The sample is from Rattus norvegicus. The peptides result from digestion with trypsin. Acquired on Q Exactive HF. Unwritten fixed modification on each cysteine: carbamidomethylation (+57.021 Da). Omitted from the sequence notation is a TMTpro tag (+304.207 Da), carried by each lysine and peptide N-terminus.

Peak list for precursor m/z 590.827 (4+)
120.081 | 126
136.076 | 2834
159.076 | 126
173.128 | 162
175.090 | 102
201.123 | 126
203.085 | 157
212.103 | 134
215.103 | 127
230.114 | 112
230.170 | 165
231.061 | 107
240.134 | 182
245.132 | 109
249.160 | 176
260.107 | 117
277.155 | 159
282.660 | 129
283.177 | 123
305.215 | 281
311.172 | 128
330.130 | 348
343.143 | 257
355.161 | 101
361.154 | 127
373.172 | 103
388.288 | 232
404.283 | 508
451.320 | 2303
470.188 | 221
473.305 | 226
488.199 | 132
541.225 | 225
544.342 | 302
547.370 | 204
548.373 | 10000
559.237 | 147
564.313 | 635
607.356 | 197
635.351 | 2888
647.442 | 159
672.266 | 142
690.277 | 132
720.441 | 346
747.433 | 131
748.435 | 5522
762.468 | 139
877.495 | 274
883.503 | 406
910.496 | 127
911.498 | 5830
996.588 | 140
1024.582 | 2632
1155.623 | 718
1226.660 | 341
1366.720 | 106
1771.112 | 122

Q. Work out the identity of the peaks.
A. 451.320 y1 +K, 548.373 y2 +P, 647.442 y3 +V, 762.468 y4 +D, 877.495 y5 +D, 404.283 b1 +V, 564.313 b2 +C, 635.351 b3 +A, 748.435 b4 +L, 911.498 b5 +Y, 1024.582 b6 +I, 1155.623 b7 +M, 1226.660 b8 +A, 1366.720 b10-H2O, 607.356 a3, 720.441 a4, 883.503 a5, 996.588 a6, 159.076 int GT, 173.128 int TV-CO, 175.090 int MA-CO, 201.123 int TV, 203.085 int MA, 212.103 int AGT-H2O, 215.103 int VD, 230.114 int AGT, 231.061 int DD, 245.132 int IM, 249.160 int LY-CO, 260.107 int MAG, 277.155 int LY, 330.130 int VDD, 361.154 int MAGT, 373.172 int GTVD, 136.076 Imm-Y, 305.215 cleaved tag

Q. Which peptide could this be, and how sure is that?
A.
1) VCALYIMAGTVDDVPK - 99%

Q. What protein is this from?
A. Malectin (Mlec, Q5FVQ4), residues 204 to 219.

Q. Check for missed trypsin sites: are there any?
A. There are none.